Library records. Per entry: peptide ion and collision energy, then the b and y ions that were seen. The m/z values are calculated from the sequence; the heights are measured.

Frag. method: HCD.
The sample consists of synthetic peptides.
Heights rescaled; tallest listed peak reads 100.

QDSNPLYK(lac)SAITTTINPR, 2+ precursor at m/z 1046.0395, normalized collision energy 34
175.12 14 y1
244.09 9 b2
272.17 23 y2
331.12 6 b3
386.21 16 y3
445.17 11 b4
499.30 6 y4
542.22 6 b5
600.35 12 y5
655.30 4 b6
701.39 16 y6
802.44 46 y7
818.37 7 b7
915.53 32 y8
986.56 37 y9
1018.48 4 b8
1073.59 100 y10
1273.71 81 y11
1436.77 62 y12
1549.86 7 y13
1646.91 36 y14
1760.95 2 y15

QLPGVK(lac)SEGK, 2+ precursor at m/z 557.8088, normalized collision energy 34
147.11 13 y1
204.13 13 y2
242.15 12 b2
333.18 3 y3
339.20 2 b3
420.21 10 y4
437.24 65 y8^2+
620.32 14 y5
695.41 1 b6
719.39 5 y6
776.41 19 y7
873.47 100 y8

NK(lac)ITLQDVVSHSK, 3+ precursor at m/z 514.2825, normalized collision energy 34
147.11 11 y1
229.62 1 y4^2+
234.14 19 y2
279.16 4 y5^2+
315.17 100 b2
328.69 2 y6^2+
371.20 25 y3
428.25 44 b3
443.24 7 b7^2+
450.23 3 y8^2+
458.24 65 y4
506.77 5 y9^2+
529.30 44 b4
557.30 86 y10^2+
557.30 86 y5
613.84 5 y11^2+
642.38 8 b5
654.35 2 b11^2+
656.37 30 y6
771.40 64 y7
885.47 12 b7
899.46 21 y8
1012.54 12 y9
1113.59 7 y10

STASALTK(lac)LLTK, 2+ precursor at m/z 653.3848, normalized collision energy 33
147.11 41 y1
189.09 41 b2
248.16 30 y2
260.12 13 b3
347.16 9 b4
361.24 29 y3
418.19 8 b5
444.79 3 y7^2+
474.33 33 y4
580.33 4 b11^2+
674.44 36 y5
775.49 100 y6
888.58 82 y7
945.53 6 b9
959.61 53 y8
1046.65 67 y9
1117.68 58 y10

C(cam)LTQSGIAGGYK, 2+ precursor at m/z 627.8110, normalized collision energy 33
147.11 12 y1
274.12 44 b2
310.18 8 y2
367.20 10 y3
375.17 27 b3
424.22 28 y4
491.25 1 y10^2+
495.26 34 y5
503.23 2 b4
608.34 7 y6
665.36 30 y7
752.39 64 y8
880.45 24 y9
981.50 100 y10
1094.58 6 y11

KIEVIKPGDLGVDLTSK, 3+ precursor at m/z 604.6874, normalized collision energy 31
147.11 100 y1
168.10 1 y3^2+
234.14 16 y2
242.19 43 b2
331.69 2 y6^2+
335.19 26 y3
356.24 3 b6^2+
371.23 30 b3
433.28 5 b8^2+
448.28 51 y4
547.33 6 b10^2+
551.29 30 y11^2+
563.30 25 y5
575.85 1 b11^2+
583.38 23 b5
615.34 28 y12^2+
625.38 4 b12^2+
662.37 16 y6
671.88 7 y13^2+
682.89 21 b13^2+
711.48 4 b6
719.39 31 y7
721.42 2 y14^2+
785.94 61 y15^2+
832.48 13 y8
833.47 22 b16^2+
842.48 16 y16^2+
865.55 2 b8
1004.53 20 y10
1101.58 90 y11
1229.67 9 y12
1342.76 10 y13

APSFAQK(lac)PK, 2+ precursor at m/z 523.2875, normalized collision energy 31
147.11 100 y1
169.10 100 b2
244.17 59 y2
256.13 46 b3
322.19 10 y5^2+
403.20 30 b4
444.28 37 y3
450.23 5 b8^2+
474.23 32 b5
487.77 29 y8^2+
572.34 30 y4
643.38 88 y5
790.45 29 y6
877.48 53 y7

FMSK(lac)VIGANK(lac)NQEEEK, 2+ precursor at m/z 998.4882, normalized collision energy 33
147.11 16 y1
276.16 11 y2
279.12 36 b2
366.15 11 b3
405.20 12 y3
534.24 15 y4
566.26 13 b4
662.30 12 y5
665.33 15 b5
666.33 13 y11^2+
776.34 32 y6
796.39 7 b13^2+
976.46 26 y7
1090.50 22 y8
1161.54 23 y9
1218.56 100 y10
1331.64 61 y11
1430.71 15 y12

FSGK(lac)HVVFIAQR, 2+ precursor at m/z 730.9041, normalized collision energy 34
175.12 51 y1
235.11 11 b2
303.18 6 y2
374.21 24 y3
485.29 21 y8^2+
487.30 16 y4
585.34 4 y9^2+
613.85 9 y10^2+
629.30 31 b5
634.37 48 y5
657.37 13 y11^2+
728.37 25 b6
733.44 100 y6
827.44 11 b7
832.50 89 y7
969.56 73 y8
974.51 8 b8
1169.68 3 y9
1226.70 7 y10

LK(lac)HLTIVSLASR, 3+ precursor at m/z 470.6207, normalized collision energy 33
175.12 28 y1
262.15 9 y2
314.21 6 b2
333.19 27 y3
446.27 21 y4
451.27 24 b3
533.30 100 y5
564.35 8 b4
632.37 30 y6
665.40 24 b5
745.46 7 y7
778.48 9 b6

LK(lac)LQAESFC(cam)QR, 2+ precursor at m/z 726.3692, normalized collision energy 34
175.12 24 y1
303.18 5 y2
314.21 100 b2
427.29 29 b3
555.35 2 b4
626.39 2 b5

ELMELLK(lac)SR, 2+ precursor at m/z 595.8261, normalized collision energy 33
175.12 100 y1
243.13 29 b2
262.15 14 y2
288.18 1 y4^2+
374.17 12 b3
462.27 37 y3
503.22 3 b4
575.35 54 y4
688.44 56 y5
817.48 49 y6
948.52 59 y7

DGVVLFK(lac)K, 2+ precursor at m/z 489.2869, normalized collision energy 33
147.11 16 y1
173.06 28 b2
272.12 82 b3
304.19 1 y4^2+
347.23 88 y2
353.73 1 y5^2+
371.19 9 b4
494.30 86 y3
607.38 93 y4
706.45 100 y5
805.52 4 y6
862.54 1 y7